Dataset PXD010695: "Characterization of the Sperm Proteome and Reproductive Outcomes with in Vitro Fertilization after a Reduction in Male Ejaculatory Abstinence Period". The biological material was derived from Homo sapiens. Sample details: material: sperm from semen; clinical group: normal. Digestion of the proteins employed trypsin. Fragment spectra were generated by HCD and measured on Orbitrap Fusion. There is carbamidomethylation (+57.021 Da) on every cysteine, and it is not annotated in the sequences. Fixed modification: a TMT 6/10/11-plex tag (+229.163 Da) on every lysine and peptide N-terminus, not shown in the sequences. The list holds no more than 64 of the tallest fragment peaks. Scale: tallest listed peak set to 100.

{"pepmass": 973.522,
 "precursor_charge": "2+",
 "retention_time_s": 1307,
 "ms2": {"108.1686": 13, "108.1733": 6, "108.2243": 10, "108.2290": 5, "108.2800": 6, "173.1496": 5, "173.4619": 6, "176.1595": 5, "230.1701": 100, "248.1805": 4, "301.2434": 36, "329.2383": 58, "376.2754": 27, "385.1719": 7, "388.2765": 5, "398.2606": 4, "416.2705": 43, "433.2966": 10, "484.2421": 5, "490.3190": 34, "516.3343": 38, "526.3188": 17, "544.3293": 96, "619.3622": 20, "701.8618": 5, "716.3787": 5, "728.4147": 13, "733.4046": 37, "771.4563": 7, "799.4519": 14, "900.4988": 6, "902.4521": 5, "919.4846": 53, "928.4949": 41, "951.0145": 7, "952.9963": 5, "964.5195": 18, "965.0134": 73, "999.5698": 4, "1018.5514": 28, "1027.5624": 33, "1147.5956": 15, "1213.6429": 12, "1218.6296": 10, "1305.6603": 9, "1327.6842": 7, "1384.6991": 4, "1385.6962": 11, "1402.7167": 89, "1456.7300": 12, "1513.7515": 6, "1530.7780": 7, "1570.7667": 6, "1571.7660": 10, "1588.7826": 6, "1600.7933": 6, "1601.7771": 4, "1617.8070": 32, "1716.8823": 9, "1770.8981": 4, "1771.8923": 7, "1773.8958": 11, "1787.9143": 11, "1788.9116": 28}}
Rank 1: VSQPSAEVWNENK
Est. probability: 99%
Next best: none close
Molecular formula: C80[13C]8H138N20[15N]2O27 | Cleavages seen: 12 of 12 | Taxon: Homo sapiens | Precursor neutral mass: 1945.029 Da | Order not shown by the fragments: none
Assignments: 230.1701 is intact tag | 301.2434 is a1 | 329.2383 is b1 | 376.2754 is y1 | 385.1719 is PSAE internal | 388.2765 is a2 | 398.2606 is b2-H2O | 416.2705 is b2 | 484.2421 is PSAEV internal | 490.3190 is y2 | 516.3343 is a3 | 526.3188 is b3-H2O | 544.3293 is b3 | 619.3622 is y3 | 701.8618 is y10++ | 716.3787 is y4-NH3 | 728.4147 is b5 | 733.4046 is y4 | 771.4563 is a6 | 799.4519 is b6 | 900.4988 is a7 | 902.4521 is y5-NH3 | 919.4846 is y5 | 928.4949 is b7 | 964.5195 is precursor-H2O++ | 965.0134 is precursor-NH3++ | 999.5698 is a8 | 1018.5514 is y6 | 1027.5624 is b8 | 1147.5956 is y7 | 1213.6429 is b9 | 1218.6296 is y8 | 1305.6603 is y9 | 1327.6842 is b10 | 1384.6991 is y10-H2O | 1385.6962 is y10-NH3 | 1402.7167 is y10 | 1456.7300 is b11 | 1513.7515 is y11-NH3 | 1530.7780 is y11 | 1570.7667 is b12 | 1571.7660 is b12 isotope | 1600.7933 is y12-NH3 | 1617.8070 is y12